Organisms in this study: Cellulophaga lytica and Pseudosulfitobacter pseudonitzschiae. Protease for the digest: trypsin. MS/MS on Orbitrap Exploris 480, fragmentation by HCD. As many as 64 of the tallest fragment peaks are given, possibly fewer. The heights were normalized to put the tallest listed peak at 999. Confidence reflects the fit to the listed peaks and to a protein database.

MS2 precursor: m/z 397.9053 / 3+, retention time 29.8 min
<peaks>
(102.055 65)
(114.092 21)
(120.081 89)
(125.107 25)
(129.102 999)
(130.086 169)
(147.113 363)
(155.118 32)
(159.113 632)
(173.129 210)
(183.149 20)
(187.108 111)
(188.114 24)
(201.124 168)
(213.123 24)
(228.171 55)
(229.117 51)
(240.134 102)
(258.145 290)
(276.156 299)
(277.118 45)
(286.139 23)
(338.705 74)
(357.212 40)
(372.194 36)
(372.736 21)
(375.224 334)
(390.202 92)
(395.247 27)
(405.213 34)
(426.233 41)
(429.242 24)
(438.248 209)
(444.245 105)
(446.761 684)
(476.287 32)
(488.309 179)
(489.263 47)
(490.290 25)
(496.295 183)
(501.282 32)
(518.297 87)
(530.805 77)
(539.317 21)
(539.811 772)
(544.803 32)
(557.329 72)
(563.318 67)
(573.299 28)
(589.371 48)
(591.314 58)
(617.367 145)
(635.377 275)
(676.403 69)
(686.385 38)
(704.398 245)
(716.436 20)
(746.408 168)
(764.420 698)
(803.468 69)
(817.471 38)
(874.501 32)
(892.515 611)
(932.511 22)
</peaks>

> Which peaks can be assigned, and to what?
147.11 -> y1 +K, 276.16 -> y2 +E, 375.22 -> y3 +V, 188.11 -> y3 2+, 488.31 -> y4 +L, 635.38 -> y5 +F, 764.42 -> y6 +E, 892.52 -> y7 +K, 446.76 -> y7 2+, 496.30 -> y8 2+ +V, 539.81 -> y9 2+ +S, 201.12 -> b2 +LS, 557.33 -> b5 +VKE, 704.40 -> b6 +F, 129.10 -> y1-H2O, 130.09 -> y1-NH3, 258.15 -> y2-H2O, 357.21 -> y3-H2O, 617.37 -> y5-H2O, 746.41 -> y6-H2O, 874.50 -> y7-H2O, 438.25 -> y7-NH3 2+, 530.81 -> y9-H2O 2+, 539.32 -> b5-H2O, 686.39 -> b6-H2O, 173.13 -> a2, 676.40 -> a6, 159.11 -> internal SV-CO, 187.11 -> internal SV, 228.17 -> internal VK, 229.12 -> internal VE, 277.12 -> internal EF, 372.19 -> internal EFL-H2O, 390.20 -> internal EFL, 405.21 -> internal KEF, 444.25 -> internal SVKE, 518.30 -> internal KEFL, 102.06 -> immonium E, 120.08 -> immonium F

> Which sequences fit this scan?
LSVKEFLVEK
Chance of being right: 0.99

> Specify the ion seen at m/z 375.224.
That peak, m/z 375.224, is y3: the last 3 residues (VEK), charge 1+.